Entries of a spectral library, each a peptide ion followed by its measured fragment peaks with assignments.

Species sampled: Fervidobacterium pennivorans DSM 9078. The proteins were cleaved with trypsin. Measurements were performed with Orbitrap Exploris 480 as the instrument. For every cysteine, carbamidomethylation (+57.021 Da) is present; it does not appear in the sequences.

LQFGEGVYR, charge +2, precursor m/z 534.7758
120.08 309 (imm. F),
129.07 49,
129.10 365,
130.09 82,
131.08 249,
131.12 435,
136.08 293 (imm. Y),
143.12 40,
145.10 195,
147.11 157,
157.13 53,
159.08 168,
159.09 38,
167.08 74,
173.09 187,
175.12 181 (y1),
185.16 52,
186.12 56,
187.07 49,
187.11 381,
197.13 45,
199.18 404,
201.12 59,
208.10 68,
213.16 39,
215.10 65,
215.14 48,
218.15 53,
225.12 155 (b2-NH3),
227.17 99,
229.12 74,
242.15 294 (b2),
244.09 43 (internal GEG),
244.17 86,
283.14 43,
315.13 41,
317.22 59,
321.15 48 (y2-NH3),
338.18 41 (y2),
414.20 54,
430.30 81,
446.21 43,
448.22 69,
469.23 110 (y8-H2O²⁺),
494.27 174 (y4),
496.26 44,
527.28 51,
577.27 80,
583.29 41,
611.28 156,
616.82 58,
623.31 48 (y5),
680.34 337 (y6),
714.45 83,
719.37 44,
724.37 72,
795.43 96,
797.38 72,
810.38 38 (y7-NH3),
827.40 1000 (y7),
843.49 253,
894.50 66,
938.44 143 (y8-NH3),
955.46 66 (y8)
Est. probability: 99%

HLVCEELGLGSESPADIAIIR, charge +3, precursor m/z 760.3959
120.08 338,
129.10 140,
130.09 60,
136.08 152,
141.10 51 (internal PA-CO),
143.12 66 (internal LG-CO),
145.06 52 (internal GS),
147.11 134,
169.10 66 (internal PA),
171.11 84 (internal LG),
175.12 133 (y1),
185.09 56 (internal SP),
187.14 58,
199.07 92 (internal SE-H2O),
213.09 87,
217.08 94 (internal SE),
223.16 82 (a2),
226.57 66,
233.16 387,
251.15 157 (b2),
256.09 82,
258.15 45 (internal LGS),
261.16 108,
284.12 83 (internal PAD),
288.20 75 (y2),
332.21 51 (b3-H2O),
350.22 82 (b3),
373.21 54,
384.67 50 (b6²⁺),
401.29 53 (y3),
434.77 240 (y8²⁺),
468.25 50 (internal PADIA),
469.72 86 (b8²⁺),
472.32 138 (y4),
478.28 52 (y9²⁺),
510.25 58 (b4),
585.41 251 (y5),
610.27 77,
639.29 105 (b5),
700.44 187 (y6),
768.33 368 (b6),
771.48 156 (y7),
797.41 81,
829.40 141,
832.44 57,
853.43 56 (a7),
868.52 1000 (y8),
881.42 204 (b7),
910.44 48,
920.43 97 (b8-H2O),
938.44 724 (b8),
955.56 553 (y9),
984.53 79,
1023.52 47 (a9),
1048.54 132,
1051.52 194 (b9),
1084.60 157 (y10),
1108.54 114 (b10),
1162.60 65,
1171.63 124 (y11),
1177.57 53 (b11-H2O),
1210.65 65 (y12-H2O),
1228.65 301 (y12),
1274.50 45
Est. probability: 99%